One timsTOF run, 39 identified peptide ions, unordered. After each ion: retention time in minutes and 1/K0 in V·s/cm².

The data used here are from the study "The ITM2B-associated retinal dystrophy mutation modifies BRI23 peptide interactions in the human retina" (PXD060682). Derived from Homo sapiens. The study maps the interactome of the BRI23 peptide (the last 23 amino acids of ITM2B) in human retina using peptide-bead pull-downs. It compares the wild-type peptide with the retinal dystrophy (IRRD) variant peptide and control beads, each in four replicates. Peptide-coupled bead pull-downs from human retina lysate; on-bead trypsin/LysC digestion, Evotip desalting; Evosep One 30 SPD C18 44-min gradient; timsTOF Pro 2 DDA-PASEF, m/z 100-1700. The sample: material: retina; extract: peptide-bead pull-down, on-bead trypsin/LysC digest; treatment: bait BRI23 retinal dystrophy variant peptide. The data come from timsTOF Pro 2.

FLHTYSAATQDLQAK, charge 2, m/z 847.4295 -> 1/K0 1.091, RT 18.8 min
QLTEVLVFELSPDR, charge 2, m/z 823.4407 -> 1/K0 1.073, RT 41.4 min
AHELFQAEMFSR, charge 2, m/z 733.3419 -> 1/K0 1.008, RT 29.1 min
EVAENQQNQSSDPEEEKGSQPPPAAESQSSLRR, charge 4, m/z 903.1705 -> 1/K0 1.077, RT 10.5 min
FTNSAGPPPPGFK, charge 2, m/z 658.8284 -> 1/K0 0.942, RT 17.7 min
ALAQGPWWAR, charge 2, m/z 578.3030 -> 1/K0 0.906, RT 31.6 min
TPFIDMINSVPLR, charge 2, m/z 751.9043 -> 1/K0 1.034, RT 41.3 min
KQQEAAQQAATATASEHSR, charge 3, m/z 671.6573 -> 1/K0 0.933, RT 7.0 min
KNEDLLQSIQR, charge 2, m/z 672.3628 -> 1/K0 0.966, RT 21.4 min
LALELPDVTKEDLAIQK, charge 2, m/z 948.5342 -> 1/K0 1.196, RT 36.0 min
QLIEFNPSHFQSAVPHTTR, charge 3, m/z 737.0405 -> 1/K0 0.981, RT 30.4 min
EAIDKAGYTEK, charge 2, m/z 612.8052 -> 1/K0 0.918, RT 7.9 min
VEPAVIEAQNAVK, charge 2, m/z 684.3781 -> 1/K0 1.028, RT 21.4 min
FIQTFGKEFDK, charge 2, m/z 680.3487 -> 1/K0 0.994, RT 23.5 min
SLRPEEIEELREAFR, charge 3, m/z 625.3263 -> 1/K0 0.916, RT 33.5 min
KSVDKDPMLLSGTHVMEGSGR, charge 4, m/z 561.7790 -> 1/K0 0.906, RT 19.5 min
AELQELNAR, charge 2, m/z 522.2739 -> 1/K0 0.865, RT 14.3 min
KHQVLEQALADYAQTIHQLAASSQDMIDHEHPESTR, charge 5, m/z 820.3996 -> 1/K0 1.058, RT 42.0 min
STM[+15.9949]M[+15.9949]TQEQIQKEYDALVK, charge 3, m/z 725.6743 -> 1/K0 0.899, RT 34.2 min
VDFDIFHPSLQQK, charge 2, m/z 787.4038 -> 1/K0 1.082, RT 34.2 min
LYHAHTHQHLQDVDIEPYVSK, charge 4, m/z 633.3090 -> 1/K0 0.934, RT 17.8 min
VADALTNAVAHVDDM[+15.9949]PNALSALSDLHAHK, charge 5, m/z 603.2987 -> 1/K0 0.898, RT 40.1 min
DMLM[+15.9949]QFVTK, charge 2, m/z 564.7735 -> 1/K0 0.901, RT 35.3 min
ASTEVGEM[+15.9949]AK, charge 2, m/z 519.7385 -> 1/K0 0.813, RT 5.4 min
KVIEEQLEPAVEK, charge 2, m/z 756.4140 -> 1/K0 1.058, RT 16.1 min
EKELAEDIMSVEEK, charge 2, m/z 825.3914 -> 1/K0 1.060, RT 26.8 min
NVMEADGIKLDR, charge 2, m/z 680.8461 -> 1/K0 0.984, RT 20.5 min
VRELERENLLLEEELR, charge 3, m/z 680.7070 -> 1/K0 0.908, RT 29.6 min
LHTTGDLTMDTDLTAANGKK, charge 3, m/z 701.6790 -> 1/K0 0.965, RT 19.5 min
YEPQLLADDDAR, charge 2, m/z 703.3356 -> 1/K0 1.005, RT 22.5 min
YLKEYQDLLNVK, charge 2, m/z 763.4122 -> 1/K0 1.084, RT 29.7 min
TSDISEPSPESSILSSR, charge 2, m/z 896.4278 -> 1/K0 1.102, RT 24.6 min
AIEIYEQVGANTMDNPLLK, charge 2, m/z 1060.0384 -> 1/K0 1.231, RT 36.9 min
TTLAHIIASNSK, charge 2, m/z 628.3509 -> 1/K0 0.981, RT 18.8 min
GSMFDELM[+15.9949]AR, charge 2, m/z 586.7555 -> 1/K0 0.898, RT 34.9 min
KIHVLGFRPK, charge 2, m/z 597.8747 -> 1/K0 0.935, RT 13.0 min
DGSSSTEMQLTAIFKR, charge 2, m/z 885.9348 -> 1/K0 1.126, RT 35.1 min
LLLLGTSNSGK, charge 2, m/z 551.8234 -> 1/K0 0.897, RT 25.7 min
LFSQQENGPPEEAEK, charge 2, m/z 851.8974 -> 1/K0 1.064, RT 14.4 min